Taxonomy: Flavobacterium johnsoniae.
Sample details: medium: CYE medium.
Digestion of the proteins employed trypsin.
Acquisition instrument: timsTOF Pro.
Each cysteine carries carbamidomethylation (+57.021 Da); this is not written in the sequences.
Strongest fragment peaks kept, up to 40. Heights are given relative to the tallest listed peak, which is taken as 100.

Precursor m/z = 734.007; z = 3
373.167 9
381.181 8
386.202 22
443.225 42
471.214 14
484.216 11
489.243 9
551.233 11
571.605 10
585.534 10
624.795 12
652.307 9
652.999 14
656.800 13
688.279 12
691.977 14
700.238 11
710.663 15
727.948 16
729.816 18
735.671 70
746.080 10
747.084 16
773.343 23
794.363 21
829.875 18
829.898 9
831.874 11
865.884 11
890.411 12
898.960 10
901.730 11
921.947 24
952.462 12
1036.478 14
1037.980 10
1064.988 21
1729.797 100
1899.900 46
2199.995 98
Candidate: AGN[+0.9840]GGIAISFCGKDEEPYWK (good, 85%)
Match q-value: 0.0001; Order taken from the database: N3-G4, F10-K20
Peak annotations:
  1729.797 y14
  2199.995 prec
  1899.900 y16
  443.225 a6
  921.947 y15++
  773.343 y12++
  1064.988 y19++
  829.875 y13++
  729.816 y11++
  471.214 b6
  1036.478 y18++